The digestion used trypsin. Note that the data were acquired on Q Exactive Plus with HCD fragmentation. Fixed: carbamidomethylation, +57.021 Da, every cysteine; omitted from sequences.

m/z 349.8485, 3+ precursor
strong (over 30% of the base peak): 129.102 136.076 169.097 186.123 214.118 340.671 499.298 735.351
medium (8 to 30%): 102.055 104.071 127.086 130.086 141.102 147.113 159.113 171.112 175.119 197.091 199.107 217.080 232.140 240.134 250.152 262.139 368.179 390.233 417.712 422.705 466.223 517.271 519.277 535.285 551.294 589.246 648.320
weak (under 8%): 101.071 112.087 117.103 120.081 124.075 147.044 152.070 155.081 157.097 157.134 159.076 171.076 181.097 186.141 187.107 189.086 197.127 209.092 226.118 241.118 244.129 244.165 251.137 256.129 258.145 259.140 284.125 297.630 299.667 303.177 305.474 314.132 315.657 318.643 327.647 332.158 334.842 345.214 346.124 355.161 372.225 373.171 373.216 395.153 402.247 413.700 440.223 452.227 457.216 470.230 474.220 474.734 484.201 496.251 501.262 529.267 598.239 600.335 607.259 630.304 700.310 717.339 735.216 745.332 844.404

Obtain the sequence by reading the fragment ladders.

The precursor is at m/z 349.8485, its charge is 3+, and its neutral mass is 1046.524 Da.

For the y series, read from the C-terminus and start from water plus a proton (19.018):
y1 147.113: +128.095 = K
y2 262.139: +115.026 = D
y3 390.233: +128.094 = K
y4 519.277: +129.044 = E
y5 648.320: +129.043 = E
y6 735.351: +87.031 = S
Between the last y ion and the whole peptide (MH+): 312.18 = an unread stretch

Result: [312.18 Da]SEEKDK, incomplete where a mass is shown.

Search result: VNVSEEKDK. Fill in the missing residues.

312.18 = VNV (calculated 312.180)
The whole peptide comes to 1046.524 Da, against 1046.524 measured.

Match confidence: high
What each peak is: 102.055 imm E, 129.102 y1-H2O, 130.086 y1-NH3, 147.113 y1, 186.123 a2, 187.107 y3-NH3^2+, 189.086 int. SE-CO, 197.091 b2-NH3, 214.118 b2, 217.080 int. SE, 240.134 int. EK-H2O, 244.129 y2-H2O, 251.137 y4-H2O^2+, 258.145 int. EK, 262.139 y2, 315.657 y5-H2O^2+, 346.124 int. SEE, 355.161 int. EKD-H2O, 368.179 y6^2+, 372.225 y3-H2O, 373.171 int. EKD, 390.233 y3, 417.712 y7^2+, 466.223 y8-NH3^2+, 474.220 int. SEEK, 474.734 y8^2+, 501.262 y4-H2O, 519.277 y4, 630.304 y5-H2O, 648.320 y5, 717.339 y6-H2O, 735.351 y6